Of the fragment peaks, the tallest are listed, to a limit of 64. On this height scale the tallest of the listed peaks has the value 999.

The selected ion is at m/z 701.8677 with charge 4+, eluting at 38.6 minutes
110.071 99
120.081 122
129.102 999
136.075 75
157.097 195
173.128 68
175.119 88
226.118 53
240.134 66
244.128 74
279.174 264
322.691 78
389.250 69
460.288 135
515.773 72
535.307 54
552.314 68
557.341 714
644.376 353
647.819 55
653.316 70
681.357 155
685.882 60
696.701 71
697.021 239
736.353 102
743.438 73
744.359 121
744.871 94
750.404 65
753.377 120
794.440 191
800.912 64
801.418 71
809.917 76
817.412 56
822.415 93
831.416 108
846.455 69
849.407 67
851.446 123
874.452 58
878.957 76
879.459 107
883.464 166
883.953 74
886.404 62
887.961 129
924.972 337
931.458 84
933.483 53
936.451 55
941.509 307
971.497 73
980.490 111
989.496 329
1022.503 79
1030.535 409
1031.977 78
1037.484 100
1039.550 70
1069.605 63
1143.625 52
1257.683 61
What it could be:
#1 GVSLFDGLHIPESHATLPSCVSPATIR [0.99]
Formula: C124H198N34O38S; Mass error: +3.2 ppm; Bond coverage: 13 of 26; Taxon: Akkermansia muciniphila; Order not shown by the fragments: G1-V2, L4-I10, P11-T16, T25-I26
Fragment assignments:
110.071 immonium H
120.081 immonium F
129.102 a2
157.097 b2
175.119 y1
226.118 b3-H2O
244.128 b3
279.174 y5(2+)
322.691 y6(2+)
389.250 y3
460.288 y4
515.773 y10(2+)
557.341 y5
644.376 y6
743.438 y7
822.415 b16-H2O(2+)
831.416 b16(2+)
846.455 y8
874.452 y17-H2O(2+)
878.957 b17-H2O(2+)
879.459 b17-H2O(2+) 13C
883.464 y17(2+)
887.961 b17(2+)
933.483 y9
1022.503 b20-H2O(2+)
1030.535 y10
1039.550 b10
1143.625 y11
Probable second peptide in the scan: KEFSDELSTKFLETYLR (3+, m/z 702.70): y4 552.314, y5 681.357, y6 794.440, y7 941.509, b9 1037.484, y8 1069.605, y10 1257.683

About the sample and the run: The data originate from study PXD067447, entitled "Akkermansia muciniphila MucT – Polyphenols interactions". The sample originates from Akkermansia muciniphila ATCC BAA-835. Experimental condition: strain: MucT (ATCC BAA-835); material: cells; medium: basal medium; treatment: vehicle control; time: 12 h. The protease used was trypsin. MS/MS on Orbitrap Exploris 480, fragmentation by HCD.